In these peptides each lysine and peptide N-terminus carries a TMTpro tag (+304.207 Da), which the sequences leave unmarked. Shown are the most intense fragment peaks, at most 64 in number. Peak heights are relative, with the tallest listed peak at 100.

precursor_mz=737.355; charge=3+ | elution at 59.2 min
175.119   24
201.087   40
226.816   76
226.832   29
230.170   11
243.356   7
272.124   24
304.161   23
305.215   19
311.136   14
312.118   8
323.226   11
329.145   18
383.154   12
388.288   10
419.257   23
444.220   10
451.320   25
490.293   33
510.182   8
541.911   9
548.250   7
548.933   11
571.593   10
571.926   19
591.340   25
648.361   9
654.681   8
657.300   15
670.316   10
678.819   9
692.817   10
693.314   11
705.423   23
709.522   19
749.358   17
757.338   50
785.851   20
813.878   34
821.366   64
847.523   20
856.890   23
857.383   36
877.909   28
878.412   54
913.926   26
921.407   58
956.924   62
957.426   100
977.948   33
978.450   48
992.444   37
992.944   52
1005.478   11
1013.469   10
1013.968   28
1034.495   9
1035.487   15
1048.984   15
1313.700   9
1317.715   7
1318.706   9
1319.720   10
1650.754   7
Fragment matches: no assignments
Putative IDs: not identified

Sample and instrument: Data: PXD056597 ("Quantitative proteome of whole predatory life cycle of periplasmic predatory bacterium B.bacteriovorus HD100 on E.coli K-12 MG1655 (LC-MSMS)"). Origin (species): Bdellovibrio bacteriovorus HD100. Peptides were generated by digestion with trypsin. Spectra were acquired on Orbitrap Fusion Lumos.